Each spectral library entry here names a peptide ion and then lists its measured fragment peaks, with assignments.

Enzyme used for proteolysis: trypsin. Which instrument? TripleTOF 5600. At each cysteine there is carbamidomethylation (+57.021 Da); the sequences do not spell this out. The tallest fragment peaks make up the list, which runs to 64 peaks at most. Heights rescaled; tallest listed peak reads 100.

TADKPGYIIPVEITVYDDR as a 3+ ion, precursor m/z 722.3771
ion 120.083: 30
ion 129.100: 7
ion 136.077: 11 imm. Y
ion 197.130: 7
ion 201.124: 22
ion 219.114: 9
ion 229.117: 15
ion 259.110: 9
ion 276.133: 72
ion 290.148: 26 y2
ion 296.183: 9
ion 312.158: 13
ion 326.169: 29
ion 329.180: 9
ion 332.204: 37
ion 345.156: 9
ion 347.190: 17
ion 363.160: 7
ion 376.191: 33
ion 390.135: 9
ion 405.177: 9 y3
ion 431.228: 7
ion 476.247: 17
ion 494.174: 12
ion 494.260: 10
ion 504.240: 33
ion 511.196: 11
ion 561.271: 11
ion 568.244: 13 y4
ion 569.231: 11
ion 570.232: 17
ion 591.280: 52
ion 603.792: 30 y10^2
ion 604.307: 16
ion 628.262: 21
ion 646.275: 49
ion 667.310: 16 y5
ion 687.307: 15
ion 704.320: 100
ion 733.340: 23 b7
ion 745.404: 6
ion 768.342: 31 y6
ion 769.361: 11
ion 846.434: 48 b8
ion 867.911: 7
ion 881.433: 24 y7
ion 959.533: 43 b9
ion 960.510: 14
ion 967.379: 7
ion 968.428: 6
ion 1010.485: 34 y8
ion 1015.341: 5
ion 1091.532: 4 y9-H2O
ion 1109.541: 19 y9
ion 1131.539: 12
ion 1132.517: 3
ion 1155.653: 3 b11
ion 1171.596: 3
ion 1206.602: 54 y10
ion 1207.557: 4
ion 1281.549: 3
ion 1284.703: 4 b12
ion 1443.414: 13
ion 1917.658: 2
Confidence: 99%